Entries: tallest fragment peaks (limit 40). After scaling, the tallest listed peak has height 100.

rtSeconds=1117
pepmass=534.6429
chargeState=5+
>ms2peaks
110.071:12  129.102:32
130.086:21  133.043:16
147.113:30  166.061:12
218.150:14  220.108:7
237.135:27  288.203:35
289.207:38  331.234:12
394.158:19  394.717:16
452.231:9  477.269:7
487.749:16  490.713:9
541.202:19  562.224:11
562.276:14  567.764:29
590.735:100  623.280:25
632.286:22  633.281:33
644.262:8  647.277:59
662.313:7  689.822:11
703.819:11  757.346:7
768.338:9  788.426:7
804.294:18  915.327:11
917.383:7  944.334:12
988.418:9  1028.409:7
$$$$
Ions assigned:
147.113,y1 +K
218.150,y2 +A
331.234,y3 +L
788.426,y7
394.717,y7^2
452.231,y8^2 +D
487.749,y9^2 +A
567.764,y10^2 +C[+57.0215]
632.286,y11^2 +E
237.135,b2 +VH
590.735,b9^2
394.158,b9^3
647.277,b10^2 +L
703.819,b11^2 +L
768.338,b12^2 +E
129.102,y1-H2O
130.086,y1-NH3
623.280,y11-H2O^2
110.071,imm. H
133.043,imm. C(cam)
Possible peptides:
#1 VHKEC[+57.0215]C[+57.0215]H[+57.0215]GDLLEC[+57.0215]ADDRADLAK (speculative, 30%)
#2 VHKEC[+57.0215]C[+57.0215]HGD[+57.0215]LLEC[+57.0215]ADDRADLAK (speculative, 15%)
#3 VHK[+57.0215]EC[+57.0215]C[+57.0215]HGDLLEC[+57.0215]ADDRADLAK (speculative, 15%)
#4 VHKE[+57.0215]C[+57.0215]C[+57.0215]HGDLLEC[+57.0215]ADDRADLAK (speculative, 10%)
Positional isomers that this scan does not fully resolve.
Neutral mass: 2668.178 Da

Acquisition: The biological source of the sample is Homo sapiens. Vesicles precipitated from 24 h conditioned medium (vesicle-depleted serum) with ExoQuick-TC, desalted, RIPA lysis, acetone precipitation, reduction/alkylation, trypsin digestion; C18 UHPLC, Q Exactive Plus, positive mode, data-dependent top 10 HCD, label-free MaxQuant quantification. Sample conditions: strain: TC-71; material: extracellular vesicles from cell culture medium; health: Ewing sarcoma; medium: IMDM with 10% vesicle-depleted fetal bovine serum; time: 24 h conditioning; extract: RIPA lysate, tryptic digest. Enzyme used for proteolysis: trypsin.